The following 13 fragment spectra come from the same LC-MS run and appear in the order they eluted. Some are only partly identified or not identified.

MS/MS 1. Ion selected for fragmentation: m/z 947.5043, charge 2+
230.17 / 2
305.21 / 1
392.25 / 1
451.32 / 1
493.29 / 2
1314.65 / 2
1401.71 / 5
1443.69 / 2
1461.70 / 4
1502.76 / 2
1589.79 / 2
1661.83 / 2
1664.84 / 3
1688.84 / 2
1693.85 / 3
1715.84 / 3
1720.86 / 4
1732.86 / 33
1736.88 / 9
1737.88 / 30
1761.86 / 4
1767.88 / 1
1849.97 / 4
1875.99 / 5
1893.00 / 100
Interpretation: [TMTpro]-STPSQVTSAEEK[TMTpro] + a sodium ion in place of a proton (+21.982 Da) (site open)
ID confidence: 40%
Fragment assignments:
tag ion: 305.21
b1: 392.25
y1: 451.32
b2: 493.29
b10: 1314.65
y10: 1401.71
b11: 1443.69
y11: 1502.76

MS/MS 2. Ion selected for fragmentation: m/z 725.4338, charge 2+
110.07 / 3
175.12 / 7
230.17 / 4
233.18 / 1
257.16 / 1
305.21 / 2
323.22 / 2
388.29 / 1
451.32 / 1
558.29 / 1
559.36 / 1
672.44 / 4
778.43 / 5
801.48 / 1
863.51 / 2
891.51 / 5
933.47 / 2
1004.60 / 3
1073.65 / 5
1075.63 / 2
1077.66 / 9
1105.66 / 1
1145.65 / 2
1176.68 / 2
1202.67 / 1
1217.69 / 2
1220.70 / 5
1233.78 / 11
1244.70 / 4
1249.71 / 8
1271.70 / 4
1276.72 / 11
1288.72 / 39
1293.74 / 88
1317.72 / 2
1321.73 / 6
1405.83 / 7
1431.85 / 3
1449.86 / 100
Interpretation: TDK[TMTpro]ELIATVR
ID confidence: 90%
Modifications: a TMTpro tag on K3 | Protein's organism: Rattus norvegicus | Stretches of unproven order: T1-D2
Fragment assignments:
y1: 175.12
y2-NH3: 257.16
tag ion: 305.21
y5: 559.36
y6: 672.44
b4: 778.43
y7: 801.48
a5: 863.51
b5: 891.51
b6: 1004.60
b7: 1075.63
b8: 1176.68
y8: 1233.78
p: 1449.86

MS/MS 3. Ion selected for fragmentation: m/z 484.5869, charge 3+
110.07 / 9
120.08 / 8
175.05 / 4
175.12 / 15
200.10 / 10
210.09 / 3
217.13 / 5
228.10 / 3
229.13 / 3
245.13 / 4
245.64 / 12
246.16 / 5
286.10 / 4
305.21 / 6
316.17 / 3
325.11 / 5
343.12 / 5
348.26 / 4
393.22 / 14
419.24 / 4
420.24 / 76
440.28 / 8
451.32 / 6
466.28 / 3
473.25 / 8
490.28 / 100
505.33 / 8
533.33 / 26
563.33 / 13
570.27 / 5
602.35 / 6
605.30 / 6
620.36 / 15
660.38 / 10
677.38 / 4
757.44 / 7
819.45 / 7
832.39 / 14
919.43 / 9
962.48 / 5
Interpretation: [TMTpro]-DISGT[Dehydrated]SDPFAR
ID confidence: 50%
Not ruled out: [TMTpro]-DISGTS[Dehydrated]DPFAR, 35%; [TMTpro]-DISGTSD[Dehydrated]PFAR, 5%
These differ only in where the modification sits.
Protein's organism: Rattus norvegicus
Fragment assignments, assuming the first:
imm F: 120.08
y1: 175.12
int SGT[Dehydrated]-H2O: 210.09
int PF-CO: 217.13
int SGT[Dehydrated]: 228.10
y2-NH3: 229.13
int PF: 245.13
y4^2: 245.64
y2: 246.16
int T[Dehydrated]SD: 286.10
tag ion: 305.21
int PFA: 316.17
int GT[Dehydrated]SD: 343.12
y3: 393.22
b1: 420.24
y4-NH3: 473.25
y4: 490.28
a2: 505.33
b2: 533.33
b3-H2O: 602.35
y5: 605.30
b3: 620.36
b4: 677.38
y8: 832.39
y9: 919.43
b7: 962.48

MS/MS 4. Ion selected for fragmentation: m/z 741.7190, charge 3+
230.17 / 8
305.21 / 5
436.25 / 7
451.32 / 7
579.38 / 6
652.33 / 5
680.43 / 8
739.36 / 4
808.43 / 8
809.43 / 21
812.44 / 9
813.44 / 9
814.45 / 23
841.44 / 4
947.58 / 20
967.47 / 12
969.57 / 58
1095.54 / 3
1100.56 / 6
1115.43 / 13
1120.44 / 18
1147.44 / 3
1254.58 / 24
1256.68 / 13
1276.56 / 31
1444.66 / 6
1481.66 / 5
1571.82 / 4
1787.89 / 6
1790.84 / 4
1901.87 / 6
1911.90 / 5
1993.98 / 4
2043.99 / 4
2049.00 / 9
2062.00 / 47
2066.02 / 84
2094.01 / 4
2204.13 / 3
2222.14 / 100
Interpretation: [TMTpro]-MSESLDTADPAVTGAK[TMTpro], carrying a sodium ion in place of a proton (+21.982 Da) at an undetermined site
ID confidence: 90%
Protein's organism: Rattus norvegicus
Fragment assignments:
tag ion: 305.21
b1: 436.25
y1: 451.32
y3: 579.38
b3: 652.33
y4: 680.43
b4: 739.36
y7: 947.58
b6: 967.47
y10: 1256.68
b9: 1276.56
b11: 1444.66
y13: 1571.82
y15: 1787.89

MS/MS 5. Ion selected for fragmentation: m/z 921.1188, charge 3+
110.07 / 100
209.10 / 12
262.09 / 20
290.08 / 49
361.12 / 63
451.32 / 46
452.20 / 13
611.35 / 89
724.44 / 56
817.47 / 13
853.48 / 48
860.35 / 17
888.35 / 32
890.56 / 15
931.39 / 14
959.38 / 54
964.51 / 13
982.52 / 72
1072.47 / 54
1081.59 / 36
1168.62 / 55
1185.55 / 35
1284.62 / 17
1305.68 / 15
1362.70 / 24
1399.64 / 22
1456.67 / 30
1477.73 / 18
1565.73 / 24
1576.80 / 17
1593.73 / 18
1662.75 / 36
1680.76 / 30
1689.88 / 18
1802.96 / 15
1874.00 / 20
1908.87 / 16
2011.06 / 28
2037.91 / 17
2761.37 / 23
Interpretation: C[Carbamidomethyl]EAFGWHAIIVDGHSVEELC[Carbamidomethyl]K[TMTpro]
ID confidence: 99%
Modifications: carbamidomethylation on C1, carbamidomethylation on C20 and a TMTpro tag on K21 | Protein's organism: Rattus norvegicus | Stretches of unproven order: C1-E2, F4-W6
Fragment assignments:
imm H: 110.07
int HA: 209.10
a2: 262.09
b2: 290.08
b3: 361.12
y1: 451.32
int GWHA: 452.20
y2: 611.35
y3: 724.44
y4: 853.48
a7: 860.35
b7: 888.35
a8: 931.39
b8: 959.38
y5-H2O: 964.51
y5: 982.52
b9: 1072.47
y6: 1081.59
y7: 1168.62
b10: 1185.55
b11: 1284.62
y8: 1305.68
y9: 1362.70
b12: 1399.64
b13: 1456.67
y10: 1477.73
a14: 1565.73
y11: 1576.80
b14: 1593.73
b15-H2O: 1662.75
b15: 1680.76
y12: 1689.88
y13: 1802.96
y14: 1874.00
b17: 1908.87
y15: 2011.06
b18: 2037.91

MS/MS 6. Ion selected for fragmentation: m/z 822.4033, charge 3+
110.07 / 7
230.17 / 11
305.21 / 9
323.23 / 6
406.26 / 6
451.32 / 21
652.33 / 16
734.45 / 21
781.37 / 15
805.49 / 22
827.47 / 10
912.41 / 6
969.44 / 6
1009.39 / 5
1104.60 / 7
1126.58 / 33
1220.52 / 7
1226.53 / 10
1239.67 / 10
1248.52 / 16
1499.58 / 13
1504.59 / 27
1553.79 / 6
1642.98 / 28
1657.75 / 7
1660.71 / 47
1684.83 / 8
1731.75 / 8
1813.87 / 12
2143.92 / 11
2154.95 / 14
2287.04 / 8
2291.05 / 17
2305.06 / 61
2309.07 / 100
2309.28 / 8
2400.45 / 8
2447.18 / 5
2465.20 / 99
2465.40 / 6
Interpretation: [TMTpro]-TMDEMGQEIPSDAPWK[TMTpro] and a sodium ion in place of a proton (+21.982 Da), position not fixed by the fragments
ID confidence: 90%
Protein's organism: Rattus norvegicus
Fragment assignments:
tag ion: 305.21
b1: 406.26
y1: 451.32
b3: 652.33
y3: 734.45
b4: 781.37
y4: 805.49
b5: 912.41
b6: 969.44
y7: 1126.58
b8: 1226.53
y8: 1239.67
y11: 1553.79
b12: 1660.71
y12: 1684.83
b13: 1731.75
y13: 1813.87
p: 2465.20

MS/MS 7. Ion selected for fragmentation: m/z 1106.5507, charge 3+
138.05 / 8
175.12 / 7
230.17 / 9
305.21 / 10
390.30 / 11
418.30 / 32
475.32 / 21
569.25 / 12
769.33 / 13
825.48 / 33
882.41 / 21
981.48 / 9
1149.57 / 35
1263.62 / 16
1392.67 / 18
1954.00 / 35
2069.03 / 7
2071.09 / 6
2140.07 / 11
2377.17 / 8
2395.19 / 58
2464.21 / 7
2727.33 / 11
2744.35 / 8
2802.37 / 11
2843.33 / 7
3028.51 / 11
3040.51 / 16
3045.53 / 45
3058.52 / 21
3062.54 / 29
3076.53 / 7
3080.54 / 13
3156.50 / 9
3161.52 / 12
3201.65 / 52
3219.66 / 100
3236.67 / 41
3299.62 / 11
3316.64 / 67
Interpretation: [TMTpro]-LGPPSS[Phospho]PSAADK[TMTpro]EENPAVLAESC[Carbamidomethyl]FR
ID confidence: 90%
Not ruled out: [TMTpro]-LGPPS[Phospho]SPSAADK[TMTpro]EENPAVLAESC[Carbamidomethyl]FR, 10%
These differ only in where the modification sits.
Modifications: a TMTpro tag on the N-terminus, phosphorylation on S6, a TMTpro tag on K12 and carbamidomethylation on C23 | Protein's organism: Rattus norvegicus | Stretches of unproven order: P3-S6, P7-A9, K12-E13, P16-A17, A20-E21, S22-F24
Fragment assignments, assuming the first:
y1: 175.12
tag ion: 305.21
a1: 390.30
b1: 418.30
b2: 475.32
y4: 569.25
y6: 769.33
b6-H3PO4: 825.48
y7: 882.41
y8: 981.48
y10: 1149.57
y11: 1263.62
y12: 1392.67
y14: 1954.00
y15: 2069.03
b15-H3PO4: 2071.09
y16: 2140.07
y19-H2O: 2377.17
y19: 2395.19
y20-H3PO4: 2464.21
y24-H3PO4: 2802.37
y23: 2843.33
b24-H3PO4: 3045.53

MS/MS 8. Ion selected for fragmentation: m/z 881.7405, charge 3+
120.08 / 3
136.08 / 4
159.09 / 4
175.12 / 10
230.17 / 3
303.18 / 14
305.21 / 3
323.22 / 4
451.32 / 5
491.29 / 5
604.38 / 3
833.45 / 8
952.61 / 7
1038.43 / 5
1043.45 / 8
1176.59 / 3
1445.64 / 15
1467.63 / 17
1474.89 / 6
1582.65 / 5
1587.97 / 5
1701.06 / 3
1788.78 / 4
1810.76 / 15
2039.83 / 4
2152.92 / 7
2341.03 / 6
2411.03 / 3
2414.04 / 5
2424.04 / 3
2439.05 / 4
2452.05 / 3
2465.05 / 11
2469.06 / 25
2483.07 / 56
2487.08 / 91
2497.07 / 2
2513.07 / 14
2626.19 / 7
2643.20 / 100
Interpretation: [TMTpro]-WINDVEDSYGQQWTYEQR with a sodium ion in place of a proton (+21.982 Da) (unlocalised)
ID confidence: 40%
Fragment assignments:
imm Y: 136.08
imm W: 159.09
y1: 175.12
y2: 303.18
tag ion: 305.21
b1: 491.29
b2: 604.38
b4: 833.45
y11: 1445.64
y12: 1582.65
y14: 1810.76
y16: 2039.83
y17: 2152.92
b16: 2341.03
b17-NH3: 2452.05
p: 2643.20

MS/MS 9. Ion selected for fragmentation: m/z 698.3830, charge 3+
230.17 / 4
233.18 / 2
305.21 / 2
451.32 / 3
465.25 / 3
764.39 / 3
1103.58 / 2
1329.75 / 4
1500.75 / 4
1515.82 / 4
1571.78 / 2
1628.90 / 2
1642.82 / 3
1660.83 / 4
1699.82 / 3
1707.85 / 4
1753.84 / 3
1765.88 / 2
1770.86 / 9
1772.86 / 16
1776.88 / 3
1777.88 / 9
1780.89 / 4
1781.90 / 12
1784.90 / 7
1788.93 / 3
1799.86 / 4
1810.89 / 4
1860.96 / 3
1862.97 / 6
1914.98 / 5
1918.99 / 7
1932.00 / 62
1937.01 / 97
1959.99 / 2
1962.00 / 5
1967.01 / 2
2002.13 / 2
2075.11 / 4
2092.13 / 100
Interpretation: unassigned

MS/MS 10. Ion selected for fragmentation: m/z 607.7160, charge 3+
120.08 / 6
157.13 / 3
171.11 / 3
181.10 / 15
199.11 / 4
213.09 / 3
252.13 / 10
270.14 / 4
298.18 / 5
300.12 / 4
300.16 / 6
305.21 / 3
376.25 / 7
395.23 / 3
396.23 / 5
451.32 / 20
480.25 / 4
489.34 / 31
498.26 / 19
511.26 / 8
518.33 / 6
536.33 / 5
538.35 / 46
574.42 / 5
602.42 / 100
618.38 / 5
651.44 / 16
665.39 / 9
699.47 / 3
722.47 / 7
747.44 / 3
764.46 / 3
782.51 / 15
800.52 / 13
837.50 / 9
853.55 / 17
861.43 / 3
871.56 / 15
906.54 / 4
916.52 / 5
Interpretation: [TMTpro]-ALIPTALDALSK[TMTpro]
ID confidence: 99%
Modifications: a TMTpro tag on the N-terminus and a TMTpro tag on K12 | Protein's organism: Rattus norvegicus | Stretches of unproven order: none
Fragment assignments:
int PT-CO: 171.11
int PT-H2O: 181.10
int PT: 199.11
int PTA-H2O: 252.13
int PTA: 270.14
int ALD: 300.16
tag ion: 305.21
b1: 376.25
y1: 451.32
b2: 489.34
int PTALD: 498.26
y2: 538.35
a3: 574.42
b3: 602.42
y3: 651.44
b4: 699.47
y4: 722.47
b5-H2O: 782.51
b5: 800.52
y5: 837.50
b6-H2O: 853.55
b6: 871.56

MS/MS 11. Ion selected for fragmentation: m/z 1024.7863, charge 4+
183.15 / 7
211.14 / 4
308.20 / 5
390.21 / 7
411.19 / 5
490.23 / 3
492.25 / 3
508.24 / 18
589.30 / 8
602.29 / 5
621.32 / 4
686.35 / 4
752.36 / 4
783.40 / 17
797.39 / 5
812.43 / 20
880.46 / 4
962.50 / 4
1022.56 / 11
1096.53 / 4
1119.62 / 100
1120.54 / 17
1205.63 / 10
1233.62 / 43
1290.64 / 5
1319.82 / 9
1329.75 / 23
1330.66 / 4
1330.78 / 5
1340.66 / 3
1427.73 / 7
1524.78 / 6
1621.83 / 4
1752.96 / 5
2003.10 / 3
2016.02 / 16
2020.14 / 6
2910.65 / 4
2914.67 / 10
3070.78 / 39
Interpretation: RPASEQAGPPELPPPPPPAEPPPTDLMPLPPLPLPDGSAR
ID confidence: 90%
Modifications: none | Protein's organism: Rattus norvegicus | Stretches of unproven order: R1-G8, P9-E11, P17-E20, P21-M27, P28-L29, P31-L32, P33-L34, P35-D36, G37-R40
Fragment assignments:
int LP-CO: 183.15
int LP: 211.14
int LPP: 308.20
y4: 390.21
int PPTD: 411.19
int PPPAE: 492.25
int PPPTD: 508.24
int PPPPAE: 589.30
y6: 602.29
int PPPTDL: 621.32
b8: 797.39
y8: 812.43
y10: 1022.56
y11: 1119.62
b11: 1120.54
a12: 1205.63
b12: 1233.62
y13: 1329.75
b13: 1330.66
b14: 1427.73
b15: 1524.78
b16: 1621.83
b20: 2016.02

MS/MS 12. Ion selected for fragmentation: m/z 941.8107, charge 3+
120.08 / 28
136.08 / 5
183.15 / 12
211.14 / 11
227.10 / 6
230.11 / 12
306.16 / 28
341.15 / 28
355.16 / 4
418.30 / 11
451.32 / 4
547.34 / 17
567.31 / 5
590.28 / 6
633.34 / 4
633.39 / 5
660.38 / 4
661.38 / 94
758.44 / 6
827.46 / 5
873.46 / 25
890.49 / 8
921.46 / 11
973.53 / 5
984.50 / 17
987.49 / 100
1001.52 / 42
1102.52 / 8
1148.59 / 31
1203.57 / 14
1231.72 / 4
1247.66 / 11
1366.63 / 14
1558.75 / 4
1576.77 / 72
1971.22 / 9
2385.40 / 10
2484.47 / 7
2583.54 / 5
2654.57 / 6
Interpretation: [TMTpro]-IENPN[Deamidated]QFVPLYTDPQEVLDMR
ID confidence: 98%
Modifications: a TMTpro tag on the N-terminus and deamidation on N5 | Protein's organism: Rattus norvegicus | Stretches of unproven order: P9-L10, P14-E16, V17-D19, M20-R21
Fragment assignments:
imm F: 120.08
imm Y: 136.08
int PL-CO: 183.15
int PL: 211.14
y2: 306.16
int ENP: 341.15
int PQE: 355.16
b1: 418.30
b2: 547.34
int PQEVL: 567.31
int PLYTD: 590.28
y5: 633.34
a3: 633.39
b3: 661.38
b4: 758.44
b5: 873.46
a6: 973.53
b6-NH3: 984.50
y8: 987.49
b6: 1001.52
y9: 1102.52
b7: 1148.59
y10: 1203.57
b8: 1247.66
y11: 1366.63
y13-H2O: 1558.75
y13: 1576.77

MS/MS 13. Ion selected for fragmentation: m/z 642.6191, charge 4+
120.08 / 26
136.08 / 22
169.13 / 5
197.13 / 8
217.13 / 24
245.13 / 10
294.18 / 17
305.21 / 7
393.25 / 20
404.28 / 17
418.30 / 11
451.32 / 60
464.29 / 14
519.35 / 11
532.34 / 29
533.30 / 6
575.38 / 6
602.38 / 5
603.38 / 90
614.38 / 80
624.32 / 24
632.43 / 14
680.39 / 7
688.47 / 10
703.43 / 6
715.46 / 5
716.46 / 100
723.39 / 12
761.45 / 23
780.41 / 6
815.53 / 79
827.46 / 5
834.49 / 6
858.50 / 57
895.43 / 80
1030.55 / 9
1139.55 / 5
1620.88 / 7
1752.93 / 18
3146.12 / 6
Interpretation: [TMTpro]-VQALVPPVVAC[Carbamidomethyl]VGDPFYK[TMTpro]
ID confidence: 99%
Modifications: a TMTpro tag on the N-terminus, carbamidomethylation on C11 and a TMTpro tag on K18 | Protein's organism: Rattus norvegicus | Stretches of unproven order: P6-V12, G13-D14
Fragment assignments:
imm F: 120.08
imm Y: 136.08
int VP-CO: 169.13
int VP: 197.13
int PF-CO: 217.13
int PF: 245.13
int VPP: 294.18
tag ion: 305.21
int VPPV: 393.25
b1: 404.28
y1: 451.32
int PPVVA: 464.29
b2: 532.34
a3: 575.38
b3: 603.38
y2: 614.38
int PPVVAC[Carbamidomethyl]: 624.32
a4: 688.47
b4: 716.46
y3: 761.45
b5: 815.53
y4: 858.50
y6: 1030.55
y13: 1752.93

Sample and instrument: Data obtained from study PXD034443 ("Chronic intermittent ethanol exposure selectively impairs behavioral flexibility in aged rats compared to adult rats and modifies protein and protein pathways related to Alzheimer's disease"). The biological material was derived from Rattus norvegicus. Sample details: material: hippocampus; time: young adult (8 weeks old at start); tmt mix: ethanol gavage and water gavage rats; fraction: 18. Protease: trypsin. The experiment used Q Exactive HF as its mass spectrometer.